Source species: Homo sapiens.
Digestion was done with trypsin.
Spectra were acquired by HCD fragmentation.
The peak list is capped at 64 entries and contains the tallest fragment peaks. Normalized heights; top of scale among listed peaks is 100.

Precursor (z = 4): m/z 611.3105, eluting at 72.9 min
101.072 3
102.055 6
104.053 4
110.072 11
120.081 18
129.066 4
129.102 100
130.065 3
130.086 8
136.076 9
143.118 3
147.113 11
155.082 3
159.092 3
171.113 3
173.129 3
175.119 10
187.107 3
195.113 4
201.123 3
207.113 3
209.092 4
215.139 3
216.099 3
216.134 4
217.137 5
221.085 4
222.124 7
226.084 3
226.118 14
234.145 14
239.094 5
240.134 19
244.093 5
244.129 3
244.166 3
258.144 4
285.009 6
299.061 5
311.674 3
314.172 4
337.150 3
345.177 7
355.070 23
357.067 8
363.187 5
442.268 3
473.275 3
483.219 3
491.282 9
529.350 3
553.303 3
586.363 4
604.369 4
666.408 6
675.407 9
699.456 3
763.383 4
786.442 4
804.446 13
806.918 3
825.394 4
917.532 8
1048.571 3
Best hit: EKNESNKSSFDKMIEAIKESK - high, 99%
Modified residues: none
Molecular formula: C103H172N28O38S
Share of listed intensity explained: 57%
Protein: FACT complex subunit SPT16 (SUPT16H, Q9Y5B9)
Neutral mass: 2441.213 Da
Order not shown by the fragments: E1-K2, N3-K7, S8-K12
Interpreted peaks:
101.072 3 ?
102.055 6 a1+
104.053 4 M immonium
110.072 11 ?
120.081 18 F immonium
129.066 4 ?
129.102 100 y1-H2O+
130.065 3 ?
130.086 8 y1-NH3+
136.076 9 ?
143.118 3 ?
147.113 11 y1+
155.082 3 ?
159.092 3 ?
171.113 3 ?
173.129 3 ?
175.119 10 ?
187.107 3 ?
195.113 4 ?
201.123 3 ?
207.113 3 ?
209.092 4 ?
215.139 3 ?
216.099 3 ?
216.134 4 y2-H2O+
217.137 5 ?
221.085 4 ?
222.124 7 ?
226.084 3 ?
226.118 14 ?
234.145 14 y2+
239.094 5 ?
240.134 19 b2-H2O+
244.093 5 ?
244.129 3 ?
244.166 3 ?
258.144 4 b2+
285.009 6 ?
299.061 5 ?
311.674 3 ?
314.172 4 int(IEA)
337.150 3 ?
345.177 7 y3-H2O+
355.070 23 ?
357.067 8 ?
363.187 5 y3+
442.268 3 int(EAIK)
473.275 3 y4-H2O+
483.219 3 b4-H2O+
491.282 9 y4+
529.350 3 ?
553.303 3 ?
586.363 4 ?
604.369 4 y5+
666.408 6 ?
675.407 9 y6+
699.456 3 ?
763.383 4 ?
786.442 4 y7-H2O+
804.446 13 y7+
806.918 3 y14++
825.394 4 ?
917.532 8 y8+
1048.571 3 y9+